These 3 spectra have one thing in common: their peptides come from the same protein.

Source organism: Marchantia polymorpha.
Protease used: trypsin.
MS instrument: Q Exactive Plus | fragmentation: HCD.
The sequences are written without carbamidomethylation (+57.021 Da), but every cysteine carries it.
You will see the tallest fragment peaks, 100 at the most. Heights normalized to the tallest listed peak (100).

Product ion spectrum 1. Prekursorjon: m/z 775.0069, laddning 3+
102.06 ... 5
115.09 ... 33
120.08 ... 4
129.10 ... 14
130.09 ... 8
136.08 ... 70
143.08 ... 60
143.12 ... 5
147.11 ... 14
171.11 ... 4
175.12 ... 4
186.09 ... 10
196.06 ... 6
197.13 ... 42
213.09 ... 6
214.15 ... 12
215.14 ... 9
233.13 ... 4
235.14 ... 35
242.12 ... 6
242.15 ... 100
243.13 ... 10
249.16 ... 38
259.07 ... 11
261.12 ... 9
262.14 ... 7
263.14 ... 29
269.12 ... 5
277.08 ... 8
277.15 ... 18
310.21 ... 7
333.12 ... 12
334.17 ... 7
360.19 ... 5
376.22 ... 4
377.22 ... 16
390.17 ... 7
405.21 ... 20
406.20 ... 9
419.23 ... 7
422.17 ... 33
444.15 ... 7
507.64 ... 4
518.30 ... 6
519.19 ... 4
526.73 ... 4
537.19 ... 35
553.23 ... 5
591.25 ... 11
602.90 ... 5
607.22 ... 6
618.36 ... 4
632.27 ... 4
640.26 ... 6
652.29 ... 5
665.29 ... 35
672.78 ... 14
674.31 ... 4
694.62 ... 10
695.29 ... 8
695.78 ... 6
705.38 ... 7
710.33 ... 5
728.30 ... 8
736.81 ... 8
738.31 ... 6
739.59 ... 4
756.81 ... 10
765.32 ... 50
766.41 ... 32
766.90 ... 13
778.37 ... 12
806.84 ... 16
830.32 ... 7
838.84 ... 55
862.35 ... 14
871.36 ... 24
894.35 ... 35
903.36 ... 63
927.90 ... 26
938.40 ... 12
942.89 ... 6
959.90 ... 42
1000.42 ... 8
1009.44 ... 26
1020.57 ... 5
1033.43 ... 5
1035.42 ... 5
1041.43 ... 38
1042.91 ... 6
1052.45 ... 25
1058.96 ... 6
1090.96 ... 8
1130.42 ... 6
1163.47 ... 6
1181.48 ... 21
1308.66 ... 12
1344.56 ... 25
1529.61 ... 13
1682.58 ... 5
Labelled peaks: y1 +K at 147.11 | y2 +D at 262.14 | y3 +C at 422.17 | y4 +D at 537.19 | y5 +K at 665.29 | y6 +I at 778.37 | y7 +C at 938.40 | y8 +N at 1052.45 | y8++ at 526.73 | y9 +E at 1181.48 | y9++ at 591.25 | y10 +Y at 1344.56 | y10++ at 672.78 | y11++ +Q at 736.81 | y12++ +G at 765.32 | y13++ +M[Oxidation] at 838.84 | y14++ +E at 903.36 | y15++ +L at 959.90 | y16++ +Y at 1041.43 | y16+++ at 694.62 | y17++ +V at 1090.96 | b2 +AA at 143.08 | b3 +V at 242.15 | b4 +Y at 405.21 | b5 +L at 518.30 | y1-H2O at 129.10 | y1-NH3 at 130.09 | y4-H2O at 519.19 | y8-NH3 at 1035.42 | y9-H2O at 1163.47 | y11-NH3++ at 728.30 | y12-NH3++ at 756.81 | y13-CH4SO++ at 806.84 | y13-NH3++ at 830.32 | y14-CH4SO++ at 871.36 | y14-H2O++ at 894.35 | y15-CH4SO++ at 927.90 | y16-CH4SO++ at 1009.44 | y17-CH4SO++ at 1058.96 | a2 at 115.09 | a3 at 214.15 | a4 at 377.22 | int AV-CO at 143.12 | int AV at 171.11 | int GQ at 186.09 | int LE-CO at 215.14 | int VY-CO at 235.14 | int LE at 243.13 | int YL-CO at 249.16 | int EM[Oxidation]-H2O at 259.07 | int VY at 263.14 | int EM[Oxidation] at 277.08 | int YL at 277.15 | int M[Oxidation]GQ at 333.12 | int AVY at 334.17 | int VYL at 376.22 | int LEM[Oxidation] at 390.17 | int YLEM[Oxidation] at 553.23 | imm(E) at 102.06 | imm(Y) at 136.08
Sequences that fit:
1) AAVYLEM[Oxidation]GQYENCIKDCDK (prob. 99%)

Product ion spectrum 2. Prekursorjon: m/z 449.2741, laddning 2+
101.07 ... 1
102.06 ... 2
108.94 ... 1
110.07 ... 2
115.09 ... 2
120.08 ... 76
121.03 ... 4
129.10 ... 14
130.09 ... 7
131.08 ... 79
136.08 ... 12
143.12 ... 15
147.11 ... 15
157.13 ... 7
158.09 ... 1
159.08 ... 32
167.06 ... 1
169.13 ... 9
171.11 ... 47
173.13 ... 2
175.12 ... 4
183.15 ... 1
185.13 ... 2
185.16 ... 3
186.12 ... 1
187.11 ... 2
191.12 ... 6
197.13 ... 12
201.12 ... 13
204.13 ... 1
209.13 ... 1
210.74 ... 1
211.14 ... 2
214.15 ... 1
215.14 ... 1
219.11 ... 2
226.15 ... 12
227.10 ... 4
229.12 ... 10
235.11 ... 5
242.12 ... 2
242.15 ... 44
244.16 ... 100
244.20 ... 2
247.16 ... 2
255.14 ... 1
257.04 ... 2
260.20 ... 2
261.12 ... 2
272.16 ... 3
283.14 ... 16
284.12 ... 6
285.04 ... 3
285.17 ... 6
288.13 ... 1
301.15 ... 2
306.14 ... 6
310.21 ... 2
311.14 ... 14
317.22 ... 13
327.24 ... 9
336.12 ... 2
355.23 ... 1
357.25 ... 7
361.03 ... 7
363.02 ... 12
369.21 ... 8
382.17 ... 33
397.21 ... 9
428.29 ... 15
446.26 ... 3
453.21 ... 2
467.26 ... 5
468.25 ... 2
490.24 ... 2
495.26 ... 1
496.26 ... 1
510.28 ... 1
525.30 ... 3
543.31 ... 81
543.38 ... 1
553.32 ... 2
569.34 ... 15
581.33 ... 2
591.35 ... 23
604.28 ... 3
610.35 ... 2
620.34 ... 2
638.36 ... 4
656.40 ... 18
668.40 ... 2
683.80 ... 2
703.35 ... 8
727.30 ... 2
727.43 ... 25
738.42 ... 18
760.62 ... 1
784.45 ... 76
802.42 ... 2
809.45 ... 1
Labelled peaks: y1 +K at 147.11 | y2 +L at 260.20 | y3 +G at 317.22 | y4 +E at 446.26 | y5 +P at 543.31 | y5++ at 272.16 | y6 +L at 656.40 | y7 +A at 727.43 | y8 +G at 784.45 | b2 +LG at 171.11 | b3 +A at 242.15 | b4 +L at 355.23 | b6 +PE at 581.33 | y1-H2O at 129.10 | y1-NH3 at 130.09 | y5-H2O at 525.30 | b7-H2O at 620.34 | a2 at 143.12 | a3 at 214.15 | a4 at 327.24 | int LPEG at 397.21 | imm(E) at 102.06
Sequences that fit:
1) LGALPEGLK (prob. 99%)
Likely co-fragmented peptide: SAFYAIPK [z=2] - b2 at 159.08 | y2 at 244.16 | b3 at 306.14 | y3 at 357.25 | y4 at 428.29 | y5 at 591.35 | y6 at 738.42 | y7 at 809.45

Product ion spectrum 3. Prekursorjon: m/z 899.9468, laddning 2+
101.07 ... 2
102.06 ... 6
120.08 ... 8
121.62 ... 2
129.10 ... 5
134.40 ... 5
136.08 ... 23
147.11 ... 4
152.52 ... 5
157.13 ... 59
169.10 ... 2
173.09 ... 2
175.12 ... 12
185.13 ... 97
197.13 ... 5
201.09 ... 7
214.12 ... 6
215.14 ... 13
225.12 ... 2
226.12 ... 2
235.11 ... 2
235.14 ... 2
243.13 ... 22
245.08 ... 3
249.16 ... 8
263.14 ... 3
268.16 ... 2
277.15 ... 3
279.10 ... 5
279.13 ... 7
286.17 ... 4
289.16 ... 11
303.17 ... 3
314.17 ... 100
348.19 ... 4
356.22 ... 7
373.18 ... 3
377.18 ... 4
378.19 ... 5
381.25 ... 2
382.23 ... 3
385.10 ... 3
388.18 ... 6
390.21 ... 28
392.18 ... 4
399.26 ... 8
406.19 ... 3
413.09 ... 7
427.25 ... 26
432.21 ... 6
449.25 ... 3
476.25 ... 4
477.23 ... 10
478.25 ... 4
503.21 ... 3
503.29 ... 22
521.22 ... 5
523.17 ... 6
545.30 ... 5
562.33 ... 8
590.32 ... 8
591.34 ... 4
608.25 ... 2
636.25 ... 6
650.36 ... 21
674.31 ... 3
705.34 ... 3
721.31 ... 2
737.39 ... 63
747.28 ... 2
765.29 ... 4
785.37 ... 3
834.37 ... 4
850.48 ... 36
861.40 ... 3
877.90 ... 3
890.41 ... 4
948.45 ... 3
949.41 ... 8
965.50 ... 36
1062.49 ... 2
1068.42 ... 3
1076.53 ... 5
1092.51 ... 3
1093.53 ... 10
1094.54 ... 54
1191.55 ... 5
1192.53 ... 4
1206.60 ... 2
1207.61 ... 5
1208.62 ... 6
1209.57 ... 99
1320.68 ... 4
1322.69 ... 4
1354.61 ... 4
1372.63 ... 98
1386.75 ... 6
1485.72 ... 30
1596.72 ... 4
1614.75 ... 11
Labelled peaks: y1 +R at 175.12 | y2 +N at 289.16 | y3 +T at 390.21 | y4 +L at 503.29 | y5 +F at 650.36 | y6 +S at 737.39 | y7 +I at 850.48 | y8 +D at 965.50 | y9 +E at 1094.54 | y10 +D at 1209.57 | y11 +Y at 1372.63 | y12 +L at 1485.72 | y13 +E at 1614.75 | b2 +AL at 185.13 | b3 +E at 314.17 | b4 +L at 427.25 | b6 +YD at 705.34 | b8 +ED at 949.41 | b9 +I at 1062.49 | y3-NH3 at 373.18 | y9-H2O at 1076.53 | y10-NH3 at 1192.53 | a2 at 157.13 | a3 at 286.17 | a4 at 399.26 | int LT-H2O at 197.13 | int LT at 215.14 | int LE-H2O at 225.12 | int SF at 235.11 | int LE at 243.13 | int DE at 245.08 | int LY-CO at 249.16 | int LY at 277.15 | int YD at 279.10 | int ISF at 348.19 | int LEL at 356.22 | int LYD at 392.18 | int FLTN at 476.25 | int ELYD at 521.22 | int YDED at 523.17 | imm(E) at 102.06 | imm(F) at 120.08 | imm(Y) at 136.08
Sequences that fit:
1) ALELYDEDISFLTNR (prob. 99%)

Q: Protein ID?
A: STI1 domain-containing protein (AXG93_2953s1090, A0A176WLB3).

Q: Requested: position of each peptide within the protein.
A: ALELYDEDISFLTNR (425-439), AAVYLEMGQYENCIKDCDK (440-458), LGALPEGLK (585-593).

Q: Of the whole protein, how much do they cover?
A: Coverage by residue: 43 of 735 (6%).